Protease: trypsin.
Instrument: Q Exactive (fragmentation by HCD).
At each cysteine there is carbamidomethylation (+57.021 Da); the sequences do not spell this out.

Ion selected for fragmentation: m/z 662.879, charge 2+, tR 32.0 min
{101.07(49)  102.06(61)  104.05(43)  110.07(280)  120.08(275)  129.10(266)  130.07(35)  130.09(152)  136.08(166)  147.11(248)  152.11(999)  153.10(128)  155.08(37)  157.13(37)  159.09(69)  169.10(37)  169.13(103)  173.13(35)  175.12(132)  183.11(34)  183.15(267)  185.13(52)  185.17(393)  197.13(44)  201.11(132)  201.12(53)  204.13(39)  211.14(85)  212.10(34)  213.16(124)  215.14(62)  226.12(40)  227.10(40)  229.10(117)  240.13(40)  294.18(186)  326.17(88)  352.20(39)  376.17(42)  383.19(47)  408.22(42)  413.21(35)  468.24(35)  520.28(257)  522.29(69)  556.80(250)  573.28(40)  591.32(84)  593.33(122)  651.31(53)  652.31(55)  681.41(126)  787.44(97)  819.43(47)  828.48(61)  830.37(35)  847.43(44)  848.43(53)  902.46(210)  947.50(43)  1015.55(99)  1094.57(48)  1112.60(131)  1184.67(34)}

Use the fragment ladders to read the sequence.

The 2+ precursor at m/z 662.879 corresponds to a neutral mass of 1323.743 Da.

y ions read from the C-terminal end; the starting point is water plus a proton (19.018):
y1 147.11: +128.09 = K
y2 294.18: +147.07 = F
y4 520.28: +226.10 = a mass that would fit E + P
y5 591.32: +71.04 = A
y 787.44: +196.12 = a mass that would fit P + V
y 902.46: +115.02 = D
y 1015.55: +113.09 = L/I
y 1112.60: +97.05 = P
End of the y ladder to MH+: 212.15 = a mass that would fit L/I + V

Reading, N- to C-terminus: [212.15]PLD[196.12]A[226.10]FK (unresolved stretches are given as masses). Any L could be I.

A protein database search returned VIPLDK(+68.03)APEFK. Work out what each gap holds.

212.15 = VI (calculated 212.152)
196.12 = K(+68.03) (calculated 196.121)
226.10 = PE (calculated 226.095)
Calculated mass 1323.744 Da; observed 1323.743 Da.

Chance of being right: 0.99
Assigned peaks:
- 147.11: y1
- 294.18: y2
- 520.28: y4
- 591.32: y5
- 787.44: y6
- 902.46: y7
- 1015.55: y8
- 1112.60: y9
- 556.80: y9++
- 213.16: b2
- 129.10: y1-H2O
- 130.09: y1-NH3
- 185.17: a2
- 326.17: int. PLD
- 383.19: int. DK(+68.03)A
- 522.29: int. PLDK(+68.03)
- 593.33: int. PLDK(+68.03)A
- 102.06: imm(E)
- 120.08: imm(F)